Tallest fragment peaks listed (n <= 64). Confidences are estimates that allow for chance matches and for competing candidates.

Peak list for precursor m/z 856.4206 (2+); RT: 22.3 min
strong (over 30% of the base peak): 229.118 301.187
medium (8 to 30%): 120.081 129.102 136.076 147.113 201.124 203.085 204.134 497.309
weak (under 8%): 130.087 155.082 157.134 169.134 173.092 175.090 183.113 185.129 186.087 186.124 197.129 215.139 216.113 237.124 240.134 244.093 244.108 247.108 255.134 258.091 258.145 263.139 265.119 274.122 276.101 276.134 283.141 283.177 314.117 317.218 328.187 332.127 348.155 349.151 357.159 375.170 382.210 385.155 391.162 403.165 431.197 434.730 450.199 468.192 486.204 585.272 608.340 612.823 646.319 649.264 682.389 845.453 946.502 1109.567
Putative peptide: VEVCATYTYGQPVPGK - 99%
Molecular formula: C77H118N18O24S | Share of listed intensity explained: 85% | Cleavages seen: 11 of 15 | Neutral mass: 1710.827 Da
Matched peaks:
ion	m/z
y1-H2O+	129.102
y1-NH3+	130.087
imm(Y)	136.076
y1+	147.113
PG internal	155.082
PV-CO internal	169.134
AT internal	173.092
VC-CO internal	175.090
GQ internal	186.087
y2-H2O+	186.124
PV internal	197.129
a2+	201.124
VC internal	203.085
y2+	204.134
b2+	229.118
TY-CO internal	237.124
TY-H2O internal	247.108
CAT-H2O internal	258.091
TY internal	265.119
VCA internal	274.122
CAT internal	276.101
GQP internal	283.141
y3-H2O+	283.177
y3+	301.187
EVC-H2O internal	314.117
b3+	328.187
EVC internal	332.127
YGQ internal	349.151
VCAT internal	375.170
GQPV internal	382.210
EVCA internal	403.165
b4+	431.197
TYGQ internal	450.199
y5+	497.309
b6-H2O+	585.272
y6-NH3+	608.340
y7+	682.389
y8+	845.453
y9+	946.502
y10+	1109.567

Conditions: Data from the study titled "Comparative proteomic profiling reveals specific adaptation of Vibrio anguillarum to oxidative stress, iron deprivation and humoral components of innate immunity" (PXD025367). Conditions of this sample: organism: Vibrio anguillarum. For digestion, trypsin was used. Measured on Q Exactive (HCD).